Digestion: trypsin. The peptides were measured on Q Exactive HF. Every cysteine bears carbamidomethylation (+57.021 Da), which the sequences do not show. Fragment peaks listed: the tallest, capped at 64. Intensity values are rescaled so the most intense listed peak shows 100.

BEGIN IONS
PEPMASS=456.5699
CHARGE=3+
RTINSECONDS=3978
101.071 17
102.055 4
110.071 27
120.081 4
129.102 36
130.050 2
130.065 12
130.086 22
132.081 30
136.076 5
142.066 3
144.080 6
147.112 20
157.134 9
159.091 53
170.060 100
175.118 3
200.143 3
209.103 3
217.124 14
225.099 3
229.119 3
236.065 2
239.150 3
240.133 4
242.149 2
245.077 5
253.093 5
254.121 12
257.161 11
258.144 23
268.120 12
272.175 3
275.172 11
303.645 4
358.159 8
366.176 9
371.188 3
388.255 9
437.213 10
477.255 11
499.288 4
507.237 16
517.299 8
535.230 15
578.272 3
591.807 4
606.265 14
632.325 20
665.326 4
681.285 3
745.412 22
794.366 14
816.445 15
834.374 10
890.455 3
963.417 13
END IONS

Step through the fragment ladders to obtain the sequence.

The precursor at m/z 456.5699, charge 3+, has a neutral mass of 1366.688 Da.

y ladder from the C-terminus, baseline water + proton = 19.018:
y1 147.112: +128.094 = K
y2 275.172: +128.060 = Q
y3 388.255: +113.083 = L/I
y4 517.299: +129.044 = E
y5 632.325: +115.026 = D
y6 745.412: +113.087 = L/I
y7 816.445: +71.033 = A
Step from the last y ion to MH+: 551.25 = a gap that this step does not resolve

Together the steps give {551.25}ALDELQK, with each open stretch written as its mass. Leu and Ile weigh the same, so both are written L.

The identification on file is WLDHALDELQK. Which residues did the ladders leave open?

The gap of 551.25 is WLDH, calculated 551.249.
Calculated mass 1366.688 Da; observed 1366.688 Da.

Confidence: 0.99
Interpreted peaks: 147.112 -> y1 | 275.172 -> y2 | 388.255 -> y3 | 517.299 -> y4 | 632.325 -> y5 | 745.412 -> y6 | 816.445 -> y7 | 477.255 -> y8²⁺ | 129.102 -> y1-H2O | 130.086 -> y1-NH3 | 257.161 -> y2-H2O | 258.144 -> y2-NH3 | 499.288 -> y4-H2O | 272.175 -> a2 | 358.159 -> LDE internal | 366.176 -> LDH internal | 437.213 -> LDHA internal | 101.071 -> imm(Q) | 102.055 -> imm(E) | 110.071 -> imm(H) | 159.091 -> imm(W)